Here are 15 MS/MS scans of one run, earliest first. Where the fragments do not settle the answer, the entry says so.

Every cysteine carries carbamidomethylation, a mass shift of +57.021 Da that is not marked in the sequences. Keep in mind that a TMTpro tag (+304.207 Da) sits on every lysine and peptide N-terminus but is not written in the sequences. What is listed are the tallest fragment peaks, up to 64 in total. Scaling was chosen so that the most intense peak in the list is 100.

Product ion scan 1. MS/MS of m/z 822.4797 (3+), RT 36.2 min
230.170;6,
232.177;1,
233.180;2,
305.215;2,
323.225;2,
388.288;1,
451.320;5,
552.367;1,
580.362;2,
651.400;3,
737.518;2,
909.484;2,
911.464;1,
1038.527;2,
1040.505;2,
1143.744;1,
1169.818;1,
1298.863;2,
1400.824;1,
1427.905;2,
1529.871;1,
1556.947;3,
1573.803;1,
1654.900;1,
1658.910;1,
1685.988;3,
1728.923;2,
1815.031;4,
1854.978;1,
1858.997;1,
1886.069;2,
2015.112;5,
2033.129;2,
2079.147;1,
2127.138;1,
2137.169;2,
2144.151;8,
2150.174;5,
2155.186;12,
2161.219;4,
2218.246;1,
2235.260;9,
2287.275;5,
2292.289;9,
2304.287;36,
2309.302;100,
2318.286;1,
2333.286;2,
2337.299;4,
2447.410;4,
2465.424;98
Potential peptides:
* KKEEEEEAEK: 90%
Observed mass: 2464.417 Da
Explained peaks: y1 = 451.320, y2 = 580.362, y3 = 651.400, y5 = 909.484, y6 = 1038.527, y9 = 1728.923, b1 = 737.518, b2 = 1169.818, b3 = 1298.863, b4 = 1427.905, b5 = 1556.947, b6 = 1685.988, b7 = 1815.031, b8 = 1886.069, b9 = 2015.112, precursor = 2465.424, intact tag = 305.215

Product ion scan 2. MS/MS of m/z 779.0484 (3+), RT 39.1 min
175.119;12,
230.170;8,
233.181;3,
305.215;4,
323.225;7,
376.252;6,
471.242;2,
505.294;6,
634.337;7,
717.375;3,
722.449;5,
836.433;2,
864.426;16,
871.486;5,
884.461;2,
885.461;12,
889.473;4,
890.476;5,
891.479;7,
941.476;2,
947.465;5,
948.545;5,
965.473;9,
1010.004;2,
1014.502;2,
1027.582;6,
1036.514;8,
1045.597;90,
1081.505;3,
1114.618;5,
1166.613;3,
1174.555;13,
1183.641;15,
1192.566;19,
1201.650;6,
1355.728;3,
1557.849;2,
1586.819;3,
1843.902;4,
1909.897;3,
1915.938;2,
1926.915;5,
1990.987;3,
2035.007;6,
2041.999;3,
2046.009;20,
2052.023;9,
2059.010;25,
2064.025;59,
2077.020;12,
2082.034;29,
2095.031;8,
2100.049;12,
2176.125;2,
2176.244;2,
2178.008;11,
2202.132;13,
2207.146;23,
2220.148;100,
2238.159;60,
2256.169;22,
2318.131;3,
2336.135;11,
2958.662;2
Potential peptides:
* AEETETASS[Phospho]PPEKDR: 95%
Observed mass: 2334.123 Da
Explained peaks: y1 = 175.119, y3 = 722.449, y5 = 948.545, y6 = 1045.597, b1 = 376.252, b2 = 505.294, b3 = 634.337, b5 = 864.426, b6 = 965.473, b7 = 1036.514, b13 = 2046.009, y6-H2O = 1027.582, y7-H3PO4 = 1114.618, y8-H3PO4 = 1201.650, b4-H2O = 717.375, b6-H2O = 947.465, b9-H3PO4 = 1192.566, b13-H2O++ = 1014.502, a5 = 836.433, internal-PPEKD = 871.486, intact tag = 305.215

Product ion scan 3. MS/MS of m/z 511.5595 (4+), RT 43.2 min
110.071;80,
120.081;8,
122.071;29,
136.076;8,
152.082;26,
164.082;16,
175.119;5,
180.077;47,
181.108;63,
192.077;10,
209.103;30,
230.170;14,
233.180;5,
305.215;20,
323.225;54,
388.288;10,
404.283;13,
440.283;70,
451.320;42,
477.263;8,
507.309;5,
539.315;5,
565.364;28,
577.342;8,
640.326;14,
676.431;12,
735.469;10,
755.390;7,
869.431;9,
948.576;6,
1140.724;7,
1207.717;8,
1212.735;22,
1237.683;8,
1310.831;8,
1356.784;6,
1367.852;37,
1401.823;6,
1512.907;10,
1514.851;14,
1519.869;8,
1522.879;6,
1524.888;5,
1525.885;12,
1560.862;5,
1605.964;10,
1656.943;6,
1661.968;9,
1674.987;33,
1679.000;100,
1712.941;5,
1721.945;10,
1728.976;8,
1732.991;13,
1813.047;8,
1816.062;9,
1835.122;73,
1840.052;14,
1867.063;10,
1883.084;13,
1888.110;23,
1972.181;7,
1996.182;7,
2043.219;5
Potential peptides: unknown
Observed mass: 2042.209 Da

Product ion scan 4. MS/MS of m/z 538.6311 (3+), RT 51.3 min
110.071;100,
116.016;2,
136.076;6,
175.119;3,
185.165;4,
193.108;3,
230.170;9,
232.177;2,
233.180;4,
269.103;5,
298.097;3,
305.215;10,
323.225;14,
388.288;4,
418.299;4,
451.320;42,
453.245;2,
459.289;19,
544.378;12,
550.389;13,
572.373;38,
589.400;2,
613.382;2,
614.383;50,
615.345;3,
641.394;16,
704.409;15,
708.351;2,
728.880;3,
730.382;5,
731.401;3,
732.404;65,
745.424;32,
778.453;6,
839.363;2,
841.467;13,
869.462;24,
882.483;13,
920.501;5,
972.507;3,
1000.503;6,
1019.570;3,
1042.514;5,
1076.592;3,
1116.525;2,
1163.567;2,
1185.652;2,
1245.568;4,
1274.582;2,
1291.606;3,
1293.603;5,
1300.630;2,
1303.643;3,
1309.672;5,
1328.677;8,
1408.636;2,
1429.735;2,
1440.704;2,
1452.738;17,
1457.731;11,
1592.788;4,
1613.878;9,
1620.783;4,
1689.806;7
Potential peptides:
* PGLCHMYK: 90%
Observed mass: 1612.871 Da
Explained peaks: y1 = 451.320, y2 = 614.383, y3 = 745.424, y4 = 882.483, y5 = 1042.514, b2 = 459.289, b3 = 572.373, b4 = 732.404, b5 = 869.462, b6 = 1000.503, b7 = 1163.567, a3 = 544.378, a4 = 704.409, a5 = 841.467, a6 = 972.507, precursor = 1613.878, internal-CH = 298.097, Imm-H = 110.071, Imm-Y = 136.076, intact tag = 305.215

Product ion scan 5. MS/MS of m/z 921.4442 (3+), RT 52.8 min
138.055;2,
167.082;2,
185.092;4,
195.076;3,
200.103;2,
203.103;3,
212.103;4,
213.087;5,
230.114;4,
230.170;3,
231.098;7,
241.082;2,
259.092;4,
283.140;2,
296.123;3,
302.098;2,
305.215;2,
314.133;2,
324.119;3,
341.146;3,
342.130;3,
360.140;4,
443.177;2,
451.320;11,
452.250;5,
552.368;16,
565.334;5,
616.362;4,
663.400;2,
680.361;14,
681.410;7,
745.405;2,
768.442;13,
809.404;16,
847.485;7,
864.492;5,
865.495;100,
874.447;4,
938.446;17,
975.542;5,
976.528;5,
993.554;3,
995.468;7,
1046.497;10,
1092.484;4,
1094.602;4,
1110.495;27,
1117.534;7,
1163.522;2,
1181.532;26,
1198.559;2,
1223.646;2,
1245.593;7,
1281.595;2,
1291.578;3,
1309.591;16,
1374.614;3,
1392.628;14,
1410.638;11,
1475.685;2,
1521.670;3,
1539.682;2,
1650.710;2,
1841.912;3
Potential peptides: no reliable match
Observed mass: 2761.311 Da

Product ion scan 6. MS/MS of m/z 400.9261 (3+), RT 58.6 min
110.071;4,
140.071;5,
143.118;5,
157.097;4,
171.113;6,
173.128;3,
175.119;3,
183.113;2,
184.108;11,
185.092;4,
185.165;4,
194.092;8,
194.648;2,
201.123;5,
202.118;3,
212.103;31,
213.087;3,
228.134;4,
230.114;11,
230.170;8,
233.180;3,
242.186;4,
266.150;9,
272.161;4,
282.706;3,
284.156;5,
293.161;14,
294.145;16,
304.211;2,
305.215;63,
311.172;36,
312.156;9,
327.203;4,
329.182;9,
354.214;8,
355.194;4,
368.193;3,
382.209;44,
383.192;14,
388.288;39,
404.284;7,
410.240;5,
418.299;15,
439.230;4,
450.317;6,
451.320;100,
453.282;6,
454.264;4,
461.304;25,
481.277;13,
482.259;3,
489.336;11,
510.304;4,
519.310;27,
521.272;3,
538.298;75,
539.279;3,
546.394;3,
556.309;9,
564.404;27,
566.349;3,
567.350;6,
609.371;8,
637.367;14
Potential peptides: unassigned
Observed mass: 1199.756 Da

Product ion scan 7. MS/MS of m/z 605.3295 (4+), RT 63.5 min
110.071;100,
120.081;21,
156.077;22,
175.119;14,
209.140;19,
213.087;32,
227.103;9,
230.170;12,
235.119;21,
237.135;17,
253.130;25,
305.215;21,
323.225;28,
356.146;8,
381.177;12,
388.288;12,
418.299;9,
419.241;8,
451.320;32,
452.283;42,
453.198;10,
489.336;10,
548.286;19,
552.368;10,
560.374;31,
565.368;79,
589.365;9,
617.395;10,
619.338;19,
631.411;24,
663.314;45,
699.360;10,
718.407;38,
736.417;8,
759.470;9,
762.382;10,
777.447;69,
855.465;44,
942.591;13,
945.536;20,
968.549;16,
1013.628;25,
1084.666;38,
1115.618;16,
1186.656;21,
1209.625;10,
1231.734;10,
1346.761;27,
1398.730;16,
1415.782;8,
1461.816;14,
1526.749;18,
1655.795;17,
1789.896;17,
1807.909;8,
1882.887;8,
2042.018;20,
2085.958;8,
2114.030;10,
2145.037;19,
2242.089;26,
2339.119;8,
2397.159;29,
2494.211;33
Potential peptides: unidentified
Observed mass: 2417.289 Da

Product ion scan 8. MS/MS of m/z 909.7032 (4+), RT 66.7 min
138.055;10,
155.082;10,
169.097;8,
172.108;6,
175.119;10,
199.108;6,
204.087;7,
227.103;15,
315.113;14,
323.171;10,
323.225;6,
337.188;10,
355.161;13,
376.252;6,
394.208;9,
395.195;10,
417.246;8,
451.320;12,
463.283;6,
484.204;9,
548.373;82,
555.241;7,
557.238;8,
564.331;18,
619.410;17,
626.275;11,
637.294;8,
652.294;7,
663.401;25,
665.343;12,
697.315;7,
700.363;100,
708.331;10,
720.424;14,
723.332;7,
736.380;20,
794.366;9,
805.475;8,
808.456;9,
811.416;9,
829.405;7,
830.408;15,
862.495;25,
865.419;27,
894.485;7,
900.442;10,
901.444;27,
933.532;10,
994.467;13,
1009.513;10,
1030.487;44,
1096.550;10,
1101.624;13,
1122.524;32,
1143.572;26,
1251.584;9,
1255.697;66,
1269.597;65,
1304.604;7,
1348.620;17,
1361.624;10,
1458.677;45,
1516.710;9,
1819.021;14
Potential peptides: none found
Observed mass: 3634.784 Da
Seems to contain ions of: ASTVGSSDSGDPGCLEAEPGELER [z=3] - y1 = 175.119, y3 = 417.246, b2 = 463.283, b3 = 564.331, b4 = 663.401, y6 = 700.363, b5 = 720.424, y7 = 829.405, b7 = 894.485, y8 = 900.442, b8 = 1009.513, b9 = 1096.550

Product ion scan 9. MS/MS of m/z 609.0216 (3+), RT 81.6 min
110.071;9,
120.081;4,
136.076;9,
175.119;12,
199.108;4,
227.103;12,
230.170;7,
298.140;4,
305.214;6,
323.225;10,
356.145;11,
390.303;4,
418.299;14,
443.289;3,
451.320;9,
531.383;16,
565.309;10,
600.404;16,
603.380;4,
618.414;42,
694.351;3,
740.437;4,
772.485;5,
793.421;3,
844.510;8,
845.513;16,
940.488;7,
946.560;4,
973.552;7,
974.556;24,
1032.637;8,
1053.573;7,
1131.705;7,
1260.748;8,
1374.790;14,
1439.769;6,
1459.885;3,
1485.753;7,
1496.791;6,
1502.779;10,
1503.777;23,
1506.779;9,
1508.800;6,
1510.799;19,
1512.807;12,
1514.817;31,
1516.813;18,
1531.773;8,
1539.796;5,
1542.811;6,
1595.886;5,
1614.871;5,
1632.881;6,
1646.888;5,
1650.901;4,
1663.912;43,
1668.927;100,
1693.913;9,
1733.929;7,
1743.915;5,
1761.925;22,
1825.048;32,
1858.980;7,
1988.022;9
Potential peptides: no peptide assigned
Observed mass: 1824.043 Da

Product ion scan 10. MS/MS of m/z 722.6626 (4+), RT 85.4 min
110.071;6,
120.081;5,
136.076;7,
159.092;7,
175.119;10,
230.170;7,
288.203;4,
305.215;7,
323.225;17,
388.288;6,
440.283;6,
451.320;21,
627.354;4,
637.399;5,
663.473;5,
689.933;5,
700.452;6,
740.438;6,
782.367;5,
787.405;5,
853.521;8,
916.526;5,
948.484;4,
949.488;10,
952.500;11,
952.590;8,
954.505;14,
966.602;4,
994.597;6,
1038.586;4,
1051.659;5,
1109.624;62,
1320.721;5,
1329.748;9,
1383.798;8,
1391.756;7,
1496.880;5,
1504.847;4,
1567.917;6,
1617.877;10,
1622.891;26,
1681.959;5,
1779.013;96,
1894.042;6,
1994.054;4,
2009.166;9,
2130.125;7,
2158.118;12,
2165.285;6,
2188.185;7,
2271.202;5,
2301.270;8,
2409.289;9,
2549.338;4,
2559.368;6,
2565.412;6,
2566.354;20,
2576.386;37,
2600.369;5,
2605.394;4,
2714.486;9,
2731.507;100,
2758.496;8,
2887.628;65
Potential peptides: unknown
Observed mass: 2886.621 Da

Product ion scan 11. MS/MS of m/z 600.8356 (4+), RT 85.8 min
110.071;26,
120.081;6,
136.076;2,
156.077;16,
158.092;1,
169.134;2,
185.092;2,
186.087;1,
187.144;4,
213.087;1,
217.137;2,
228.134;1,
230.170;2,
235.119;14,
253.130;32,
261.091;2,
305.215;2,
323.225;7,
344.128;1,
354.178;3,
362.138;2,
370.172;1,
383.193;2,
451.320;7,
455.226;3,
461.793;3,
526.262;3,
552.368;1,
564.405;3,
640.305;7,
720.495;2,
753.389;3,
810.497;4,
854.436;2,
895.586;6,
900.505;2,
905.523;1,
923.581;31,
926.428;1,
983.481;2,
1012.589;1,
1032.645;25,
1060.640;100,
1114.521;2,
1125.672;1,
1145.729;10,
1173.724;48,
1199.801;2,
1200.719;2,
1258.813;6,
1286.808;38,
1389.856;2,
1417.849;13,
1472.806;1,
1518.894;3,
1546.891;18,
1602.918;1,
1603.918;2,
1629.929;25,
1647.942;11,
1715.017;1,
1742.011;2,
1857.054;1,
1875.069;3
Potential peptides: unidentified
Observed mass: 2399.313 Da

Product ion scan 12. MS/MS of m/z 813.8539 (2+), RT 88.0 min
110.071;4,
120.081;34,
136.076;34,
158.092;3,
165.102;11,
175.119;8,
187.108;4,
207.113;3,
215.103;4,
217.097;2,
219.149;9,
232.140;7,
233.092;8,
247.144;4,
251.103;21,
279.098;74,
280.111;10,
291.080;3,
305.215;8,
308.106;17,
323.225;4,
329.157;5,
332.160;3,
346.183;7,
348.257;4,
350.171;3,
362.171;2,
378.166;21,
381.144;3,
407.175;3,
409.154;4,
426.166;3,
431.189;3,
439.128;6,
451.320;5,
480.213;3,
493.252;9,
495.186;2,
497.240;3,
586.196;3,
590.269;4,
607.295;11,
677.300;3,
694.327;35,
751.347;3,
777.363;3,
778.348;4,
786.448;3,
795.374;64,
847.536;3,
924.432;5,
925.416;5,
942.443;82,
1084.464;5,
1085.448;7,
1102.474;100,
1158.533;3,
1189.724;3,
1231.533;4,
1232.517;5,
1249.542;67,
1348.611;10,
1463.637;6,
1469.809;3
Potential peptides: unknown
Observed mass: 1625.693 Da

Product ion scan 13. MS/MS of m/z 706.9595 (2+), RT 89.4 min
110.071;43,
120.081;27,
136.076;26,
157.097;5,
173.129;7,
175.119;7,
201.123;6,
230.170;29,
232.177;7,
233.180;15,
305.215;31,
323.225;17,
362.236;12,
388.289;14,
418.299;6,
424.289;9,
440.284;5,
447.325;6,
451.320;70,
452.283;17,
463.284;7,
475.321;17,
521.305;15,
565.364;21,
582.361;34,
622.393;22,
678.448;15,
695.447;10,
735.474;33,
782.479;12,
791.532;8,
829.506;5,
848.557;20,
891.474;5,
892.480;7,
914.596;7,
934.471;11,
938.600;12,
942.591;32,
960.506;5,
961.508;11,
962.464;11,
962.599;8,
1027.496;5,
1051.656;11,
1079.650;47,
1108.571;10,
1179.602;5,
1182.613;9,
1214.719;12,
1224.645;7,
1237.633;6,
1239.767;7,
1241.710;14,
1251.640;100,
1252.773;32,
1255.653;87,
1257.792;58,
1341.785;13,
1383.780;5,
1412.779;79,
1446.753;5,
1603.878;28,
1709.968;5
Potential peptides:
* GIFLINK: 90%
Observed mass: 1411.904 Da
Explained peaks: y1 = 451.320, y2 = 565.364, y3 = 678.448, y4 = 791.532, y5 = 938.600, b1 = 362.236, b2 = 475.321, b3 = 622.393, b4 = 735.474, b5 = 848.557, b6 = 962.599, a2 = 447.325, Imm-F = 120.081, intact tag = 305.215

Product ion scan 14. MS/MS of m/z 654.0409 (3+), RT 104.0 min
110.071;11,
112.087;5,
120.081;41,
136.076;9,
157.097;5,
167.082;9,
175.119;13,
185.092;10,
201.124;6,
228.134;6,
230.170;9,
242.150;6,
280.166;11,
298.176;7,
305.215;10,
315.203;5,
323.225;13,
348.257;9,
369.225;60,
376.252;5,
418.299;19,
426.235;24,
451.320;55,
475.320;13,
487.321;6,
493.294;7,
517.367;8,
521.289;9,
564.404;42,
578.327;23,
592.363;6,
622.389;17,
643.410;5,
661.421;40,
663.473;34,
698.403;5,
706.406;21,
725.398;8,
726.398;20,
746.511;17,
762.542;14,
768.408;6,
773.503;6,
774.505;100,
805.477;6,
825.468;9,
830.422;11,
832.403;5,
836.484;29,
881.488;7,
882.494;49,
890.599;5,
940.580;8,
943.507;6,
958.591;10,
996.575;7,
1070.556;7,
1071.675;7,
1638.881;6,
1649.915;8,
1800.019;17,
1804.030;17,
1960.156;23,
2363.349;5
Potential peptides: no reliable match
Observed mass: 1959.101 Da

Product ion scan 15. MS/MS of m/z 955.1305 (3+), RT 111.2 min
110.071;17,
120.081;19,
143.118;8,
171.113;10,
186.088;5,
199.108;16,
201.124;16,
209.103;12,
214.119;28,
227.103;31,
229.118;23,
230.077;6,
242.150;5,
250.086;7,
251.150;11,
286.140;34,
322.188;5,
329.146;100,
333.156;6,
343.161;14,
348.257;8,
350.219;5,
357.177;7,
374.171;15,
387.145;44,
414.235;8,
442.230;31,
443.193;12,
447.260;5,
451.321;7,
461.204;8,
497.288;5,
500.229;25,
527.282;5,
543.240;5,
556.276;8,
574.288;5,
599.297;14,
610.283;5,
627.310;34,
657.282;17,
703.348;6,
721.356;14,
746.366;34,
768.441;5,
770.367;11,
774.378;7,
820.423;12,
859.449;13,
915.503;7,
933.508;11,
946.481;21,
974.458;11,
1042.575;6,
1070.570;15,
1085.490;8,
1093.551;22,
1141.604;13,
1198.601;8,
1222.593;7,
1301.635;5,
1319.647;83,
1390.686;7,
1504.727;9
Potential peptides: no peptide assigned
Observed mass: 2862.370 Da

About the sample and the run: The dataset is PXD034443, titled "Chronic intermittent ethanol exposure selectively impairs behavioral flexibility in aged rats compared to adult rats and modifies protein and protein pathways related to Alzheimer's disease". The sample material stems from Rattus norvegicus. Recorded for this sample: material: hippocampus; time: young adult (8 weeks old at start); tmt mix: ethanol gavage and water gavage rats; fraction: 1. Peptides were produced with trypsin as the protease. The instrument in this experiment was Q Exactive HF.